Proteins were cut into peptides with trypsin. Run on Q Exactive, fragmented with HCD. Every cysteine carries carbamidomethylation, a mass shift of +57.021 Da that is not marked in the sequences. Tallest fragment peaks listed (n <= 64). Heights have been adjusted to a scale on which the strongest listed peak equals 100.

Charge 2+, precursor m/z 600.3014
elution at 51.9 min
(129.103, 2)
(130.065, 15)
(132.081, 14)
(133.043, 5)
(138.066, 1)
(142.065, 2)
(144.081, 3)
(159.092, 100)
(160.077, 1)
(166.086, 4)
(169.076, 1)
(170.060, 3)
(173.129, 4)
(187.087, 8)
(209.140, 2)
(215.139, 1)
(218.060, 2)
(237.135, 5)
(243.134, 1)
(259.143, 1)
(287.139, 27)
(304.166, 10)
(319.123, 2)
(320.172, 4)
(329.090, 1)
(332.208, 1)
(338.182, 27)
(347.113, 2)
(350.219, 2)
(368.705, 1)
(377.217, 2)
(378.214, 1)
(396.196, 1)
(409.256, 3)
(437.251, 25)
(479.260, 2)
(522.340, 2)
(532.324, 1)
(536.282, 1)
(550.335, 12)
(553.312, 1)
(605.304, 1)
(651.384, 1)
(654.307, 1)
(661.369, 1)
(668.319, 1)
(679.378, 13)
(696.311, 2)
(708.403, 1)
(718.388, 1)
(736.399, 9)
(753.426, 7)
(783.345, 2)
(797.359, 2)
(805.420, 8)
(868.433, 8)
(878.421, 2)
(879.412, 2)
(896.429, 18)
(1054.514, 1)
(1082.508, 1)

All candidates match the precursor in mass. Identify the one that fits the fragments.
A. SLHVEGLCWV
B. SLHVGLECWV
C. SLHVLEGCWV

(C)
A count of matched b and y ions gives 7 for A, 7 for B and 9 for C.

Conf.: confident, 99%
Identified fragments:
immonium C(cam)	133.043
immonium W	159.092
a(2)	173.129
int. HV-CO	209.140
int. LE-CO	215.139
int. GC	218.060
int. HV	237.135
int. LE	243.134
y(2)	304.166
b(3)-H2O	320.172
b(3)	338.182
int. LHV	350.219
b(7) 2+	368.705
a(4)	409.256
b(4)	437.251
int. HVLE	479.260
a(5)	522.340
b(5)-H2O	532.324
b(5)	550.335
a(6)	651.384
b(6)-H2O	661.369
b(6)	679.378
a(7)	708.403
b(7)-H2O	718.388
b(7)	736.399
a(8)	868.433
b(8)-H2O	878.421
b(8)	896.429
a(9)	1054.514
b(9)	1082.508